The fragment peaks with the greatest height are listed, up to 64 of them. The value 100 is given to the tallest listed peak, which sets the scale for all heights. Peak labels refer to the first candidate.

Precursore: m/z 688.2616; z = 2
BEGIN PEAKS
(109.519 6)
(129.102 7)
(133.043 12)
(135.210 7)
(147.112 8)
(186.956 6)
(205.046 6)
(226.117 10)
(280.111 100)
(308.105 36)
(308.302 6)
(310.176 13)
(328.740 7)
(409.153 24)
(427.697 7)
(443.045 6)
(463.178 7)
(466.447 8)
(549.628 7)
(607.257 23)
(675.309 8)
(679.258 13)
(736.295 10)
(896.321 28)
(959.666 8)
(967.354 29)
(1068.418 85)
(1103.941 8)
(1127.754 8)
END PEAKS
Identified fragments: y1-H2O (129.102) | a1 (133.043) | y1 (147.112) | a2 (280.111) | b2 (308.105) | b3 (409.153) | y5 (607.257) | precursor-H2O++ (679.258) | y6 (736.295) | y7 (896.321) | y8 (967.354) | y9 (1068.418)
Sequence: C[Carbamidomethyl]FTAC[Carbamidomethyl]ESEEDK
ID confidence: near certain, 99%
PTMs: carbamidomethylation on C1 and carbamidomethylation on C5
Elemental formula: C54H82N14O24S2
Calculated mass: 1374.5068 Da
Mass error: +1.4 ppm
Explained intensity: 75%
Backbone bonds with an ion: 6 of 10
Organism: Homo sapiens
Neutral mass: 1374.509 Da

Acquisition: Organism(s): Homo sapiens. Experimental condition: material: colorectal tissue, microdissected cells (FFPE); clinical group: cancer. The digest was prepared with trypsin. Precursor fragmentation: HCD.